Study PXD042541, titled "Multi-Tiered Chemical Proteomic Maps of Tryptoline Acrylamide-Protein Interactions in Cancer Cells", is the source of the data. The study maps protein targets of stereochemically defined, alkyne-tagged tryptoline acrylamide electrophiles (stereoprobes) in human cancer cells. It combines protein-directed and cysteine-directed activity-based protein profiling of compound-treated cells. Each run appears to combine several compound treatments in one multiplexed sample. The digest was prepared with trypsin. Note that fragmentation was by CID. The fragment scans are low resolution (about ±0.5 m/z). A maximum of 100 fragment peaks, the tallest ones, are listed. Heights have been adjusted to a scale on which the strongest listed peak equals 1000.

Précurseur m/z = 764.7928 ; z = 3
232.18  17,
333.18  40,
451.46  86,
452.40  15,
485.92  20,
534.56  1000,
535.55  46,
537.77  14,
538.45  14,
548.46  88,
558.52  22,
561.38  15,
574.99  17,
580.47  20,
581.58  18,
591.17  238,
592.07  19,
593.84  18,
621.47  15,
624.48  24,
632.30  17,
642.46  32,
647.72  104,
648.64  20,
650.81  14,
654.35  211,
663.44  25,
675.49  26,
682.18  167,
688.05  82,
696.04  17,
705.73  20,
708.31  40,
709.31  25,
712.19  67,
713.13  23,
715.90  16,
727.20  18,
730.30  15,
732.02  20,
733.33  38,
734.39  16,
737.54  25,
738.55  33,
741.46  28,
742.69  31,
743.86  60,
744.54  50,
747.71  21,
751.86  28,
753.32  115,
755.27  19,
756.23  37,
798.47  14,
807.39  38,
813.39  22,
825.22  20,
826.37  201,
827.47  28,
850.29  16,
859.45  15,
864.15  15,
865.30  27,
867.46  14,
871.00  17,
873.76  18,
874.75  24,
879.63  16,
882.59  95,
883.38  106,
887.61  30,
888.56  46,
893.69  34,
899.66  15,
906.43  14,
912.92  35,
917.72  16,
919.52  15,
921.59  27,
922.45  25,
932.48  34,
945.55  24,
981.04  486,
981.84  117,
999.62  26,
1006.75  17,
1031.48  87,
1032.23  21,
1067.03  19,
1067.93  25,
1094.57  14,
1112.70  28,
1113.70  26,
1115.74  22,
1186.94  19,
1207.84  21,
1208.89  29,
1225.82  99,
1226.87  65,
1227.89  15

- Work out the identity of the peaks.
  451.46 is y1; 1067.93 is y4; 534.56 is y4^2; 591.17 is y5^2; 647.72 is y6^2; 712.19 is y7^2; 826.37 is y9^2; 882.59 is y10^2; 981.04 is y12^2; 654.35 is y12^3; 1031.48 is y13^2; 688.05 is y13^3; 333.18 is b3; 642.46 is b6; 999.62 is b9; 1112.70 is b10; 1225.82 is b11; 921.59 is b14^2; 624.48 is b6-H2O; 682.18 is y13-H2O^3 or y13-NH3^3; 452.40 is y1 iso1; 1226.87 is b11 iso1

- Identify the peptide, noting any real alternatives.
  C[+57.0215]ATPVIIDEILPSK[+304.2071]K[+304.2071] - 0.99

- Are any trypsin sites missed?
  1, located after K14.

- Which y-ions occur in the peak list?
  y1, y4, y5, y6, y7, y9, y10, y12 and y13.

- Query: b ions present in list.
  b3, b6, b9, b10, b11 and b14.

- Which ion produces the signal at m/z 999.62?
  The signal at m/z 999.62 is annotated b9: the first 9 residues (CATPVIIDE), charge 1+.